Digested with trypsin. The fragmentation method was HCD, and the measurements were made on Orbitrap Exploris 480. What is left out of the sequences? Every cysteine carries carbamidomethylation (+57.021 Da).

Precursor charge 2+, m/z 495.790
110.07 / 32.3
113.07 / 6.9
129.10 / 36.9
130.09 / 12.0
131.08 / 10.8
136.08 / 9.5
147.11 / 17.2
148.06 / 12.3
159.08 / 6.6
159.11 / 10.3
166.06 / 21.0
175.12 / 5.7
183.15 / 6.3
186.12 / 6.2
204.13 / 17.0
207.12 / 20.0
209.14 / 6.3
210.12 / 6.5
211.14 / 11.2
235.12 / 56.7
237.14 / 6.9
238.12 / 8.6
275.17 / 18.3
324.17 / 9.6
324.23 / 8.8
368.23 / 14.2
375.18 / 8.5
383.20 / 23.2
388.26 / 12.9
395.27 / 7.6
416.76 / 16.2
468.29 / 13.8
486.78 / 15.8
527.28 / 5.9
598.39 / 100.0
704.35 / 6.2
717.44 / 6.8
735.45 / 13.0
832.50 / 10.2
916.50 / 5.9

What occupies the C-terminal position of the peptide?
Residue: lysine (K).

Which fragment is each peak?
147.11: y1 +K | 204.13: y2 +G | 275.17: y3 +A | 388.26: y4 +I | 598.39: y6 +PI | 735.45: y7 +H | 368.23: y7++ | 832.50: y8 +P | 416.76: y8++ | 159.08: b2 +GT | 129.10: y1-H2O | 130.09: y1-NH3 | 186.12: y2-H2O | 238.12: b3-H2O | 375.18: b4-H2O | 131.08: a2 | 486.78: parent-H2O++ | 183.15: internal PI-CO | 207.12: internal PH-CO | 211.14: internal PI | 235.12: internal PH | 324.23: internal PII | 395.27: internal PIIA | 110.07: imm. H

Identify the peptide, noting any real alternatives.
GTPHPIIAGK
Estimated probability: 99%

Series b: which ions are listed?
b2.